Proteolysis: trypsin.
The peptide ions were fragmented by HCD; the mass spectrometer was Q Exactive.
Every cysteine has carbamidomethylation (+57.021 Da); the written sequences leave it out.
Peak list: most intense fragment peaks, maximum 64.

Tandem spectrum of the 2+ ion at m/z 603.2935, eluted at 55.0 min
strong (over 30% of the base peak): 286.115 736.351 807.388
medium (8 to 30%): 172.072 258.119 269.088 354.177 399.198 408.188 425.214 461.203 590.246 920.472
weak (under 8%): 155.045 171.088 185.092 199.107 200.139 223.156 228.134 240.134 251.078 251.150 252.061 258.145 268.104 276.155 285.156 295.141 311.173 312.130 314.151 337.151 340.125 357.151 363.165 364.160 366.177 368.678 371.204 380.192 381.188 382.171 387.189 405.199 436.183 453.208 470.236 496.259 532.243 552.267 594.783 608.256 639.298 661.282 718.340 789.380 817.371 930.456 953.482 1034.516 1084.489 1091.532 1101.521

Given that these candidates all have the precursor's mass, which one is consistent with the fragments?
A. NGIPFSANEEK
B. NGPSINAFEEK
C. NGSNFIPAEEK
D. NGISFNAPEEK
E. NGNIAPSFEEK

E fits best. Ion types: b and y; matched: 6 for A, 6 for B, 5 for C, 6 for D and 14 for E.

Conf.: firm, 99%
Assigned peaks:
- y6, 736.351
- y7, 807.388
- b3, 286.115
- b2, 172.072
- y8, 920.472
- b4, 399.198
- b3-NH3, 269.088
- internal PSFEE, 590.246
- a3, 258.119
- internal PSFE, 461.203
- y5, 639.298
- y2, 276.155
- y4, 552.267
- b5-NH3, 453.208
- internal NI-CO, 200.139
- y6-H2O, 718.340
- a4, 371.204
- b3-H2O, 268.104
- y9, 1034.516
- y7-H2O, 789.380
- b4-NH3, 382.171
- y3, 405.199
- y3-H2O, 387.189
- internal NI, 228.134
- prec-NH3^2, 594.783
- b2-NH3, 155.045
- y6^2, 368.678
- internal GNI, 285.156
- b5, 470.236
- y2-H2O, 258.145
- b4-H2O, 381.188
- y10, 1091.532
- internal PS, 185.092